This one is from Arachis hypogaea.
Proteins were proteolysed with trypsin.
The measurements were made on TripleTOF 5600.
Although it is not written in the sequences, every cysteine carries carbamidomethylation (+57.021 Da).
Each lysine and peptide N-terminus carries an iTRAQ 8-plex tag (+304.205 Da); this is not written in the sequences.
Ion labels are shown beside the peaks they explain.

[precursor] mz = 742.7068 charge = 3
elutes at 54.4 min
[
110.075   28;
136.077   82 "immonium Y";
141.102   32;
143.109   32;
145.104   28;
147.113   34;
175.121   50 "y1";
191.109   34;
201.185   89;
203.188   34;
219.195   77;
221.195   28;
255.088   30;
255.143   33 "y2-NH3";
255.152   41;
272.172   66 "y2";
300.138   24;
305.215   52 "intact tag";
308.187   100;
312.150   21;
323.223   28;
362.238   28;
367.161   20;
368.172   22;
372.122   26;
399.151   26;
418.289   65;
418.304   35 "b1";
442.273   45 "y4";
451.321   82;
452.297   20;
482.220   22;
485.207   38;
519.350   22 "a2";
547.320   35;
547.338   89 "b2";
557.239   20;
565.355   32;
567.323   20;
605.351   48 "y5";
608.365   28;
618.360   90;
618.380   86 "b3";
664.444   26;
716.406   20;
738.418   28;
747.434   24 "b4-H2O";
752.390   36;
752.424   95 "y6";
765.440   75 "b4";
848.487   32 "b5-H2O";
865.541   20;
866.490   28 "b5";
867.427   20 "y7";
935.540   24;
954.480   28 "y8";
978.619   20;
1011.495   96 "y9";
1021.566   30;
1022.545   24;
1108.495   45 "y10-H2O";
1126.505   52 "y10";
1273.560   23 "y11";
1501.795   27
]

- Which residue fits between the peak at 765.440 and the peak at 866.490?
  For a gap of 101.050, the match is threonine (T), with residue mass 101.048.

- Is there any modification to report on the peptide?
  Yes, modified as follows: deamidation on N8.

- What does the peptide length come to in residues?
  Its length is 17 residues.

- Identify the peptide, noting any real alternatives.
  LEAFTSFN(+0.98)GSDFYGLPR [0.95]

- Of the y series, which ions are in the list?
  y1, y2, y4, y5, y6, y7, y8, y9, y10 and y11.

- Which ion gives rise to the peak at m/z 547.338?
  m/z 547.338 = b2; the first 2 residues (LE), charge 1+.

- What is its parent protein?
  Dihydroorotase, mitochondrial (Ahy_A08g040461, A0A445BZA4), residues 823 to 839; the same sequence is also encoded elsewhere (other genes: 3).